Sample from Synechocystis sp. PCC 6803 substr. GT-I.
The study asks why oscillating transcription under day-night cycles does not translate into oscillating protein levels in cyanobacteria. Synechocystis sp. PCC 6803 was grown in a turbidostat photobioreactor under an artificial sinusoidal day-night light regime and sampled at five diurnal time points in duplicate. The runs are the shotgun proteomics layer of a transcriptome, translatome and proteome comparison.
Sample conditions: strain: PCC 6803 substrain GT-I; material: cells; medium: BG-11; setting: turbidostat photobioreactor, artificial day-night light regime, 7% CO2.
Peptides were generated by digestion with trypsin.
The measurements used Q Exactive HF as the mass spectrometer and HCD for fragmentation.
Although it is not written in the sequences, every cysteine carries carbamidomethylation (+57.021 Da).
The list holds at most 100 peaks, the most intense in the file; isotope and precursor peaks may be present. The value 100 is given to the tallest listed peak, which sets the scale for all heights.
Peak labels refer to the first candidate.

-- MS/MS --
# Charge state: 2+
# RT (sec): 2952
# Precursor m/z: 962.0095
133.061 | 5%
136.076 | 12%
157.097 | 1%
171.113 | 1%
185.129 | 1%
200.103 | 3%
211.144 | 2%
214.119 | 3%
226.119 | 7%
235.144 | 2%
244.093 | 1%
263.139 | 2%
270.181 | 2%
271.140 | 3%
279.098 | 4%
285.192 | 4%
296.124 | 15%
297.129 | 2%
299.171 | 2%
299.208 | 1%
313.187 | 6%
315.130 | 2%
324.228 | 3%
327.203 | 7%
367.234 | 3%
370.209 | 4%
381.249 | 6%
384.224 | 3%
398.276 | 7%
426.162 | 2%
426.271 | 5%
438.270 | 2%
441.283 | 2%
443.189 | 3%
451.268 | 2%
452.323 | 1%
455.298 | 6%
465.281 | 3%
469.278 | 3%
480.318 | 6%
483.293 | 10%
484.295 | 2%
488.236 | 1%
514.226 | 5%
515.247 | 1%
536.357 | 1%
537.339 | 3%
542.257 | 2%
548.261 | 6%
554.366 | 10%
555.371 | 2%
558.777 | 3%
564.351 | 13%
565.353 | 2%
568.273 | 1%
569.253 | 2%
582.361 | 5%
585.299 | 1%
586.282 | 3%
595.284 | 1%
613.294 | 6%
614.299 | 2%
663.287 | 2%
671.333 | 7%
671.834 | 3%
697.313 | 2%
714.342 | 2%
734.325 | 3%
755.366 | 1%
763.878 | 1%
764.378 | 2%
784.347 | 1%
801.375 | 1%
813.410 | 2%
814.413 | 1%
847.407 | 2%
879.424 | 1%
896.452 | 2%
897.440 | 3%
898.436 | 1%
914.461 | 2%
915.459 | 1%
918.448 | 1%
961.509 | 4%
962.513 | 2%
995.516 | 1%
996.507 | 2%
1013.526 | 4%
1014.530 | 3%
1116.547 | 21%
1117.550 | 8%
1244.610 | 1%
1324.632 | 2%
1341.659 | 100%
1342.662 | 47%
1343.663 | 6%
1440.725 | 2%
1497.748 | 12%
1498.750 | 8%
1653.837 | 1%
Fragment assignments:
548.26	y5
663.29	y6 +D
734.33	y7 +A
847.41	y8 +I
918.45	y9 +A
1116.55	y11 +PT
558.78	y11 2+
1244.61	y12 +Q
1341.66	y13 +P
671.33	y13 2+
1440.73	y14 +V
1497.75	y15 +G
1653.84	y17 +GV
157.10	b2 +GV
270.18	b3 +L
327.20	b4 +G
426.27	b5 +V
483.29	b6 +G
582.36	b7 +V
1324.63	y13-NH3
465.28	b6-H2O
564.35	b7-H2O
299.21	a4
398.28	a5
455.30	a6
554.37	a7
171.11	internal LG
185.13	internal AI
214.12	internal GVG
226.12	internal PQ
313.19	internal GVGV
484.30	b6 isotope
555.37	a7 isotope
565.35	b7-H2O isotope
671.83	y13 2+ isotope
1117.55	y11 isotope
1342.66	y13 isotope
1343.66	y13 2nd isotope
1498.75	y15 isotope
Best hit: GVLGVGVPQPTAIADCAAAR
How sure: 99%
Mods: only the fixed ones | Chemical formula: C82H139N25O26S | Cleavages seen: 13 of 19 | Source protein: IMP dehydrogenase subunit (guaB, P73853) | Protein positions: 226-245 | Observed mass: 1922.004 Da | Order not fixed by the main ion series: G1-V2, P10-T11, C16-R20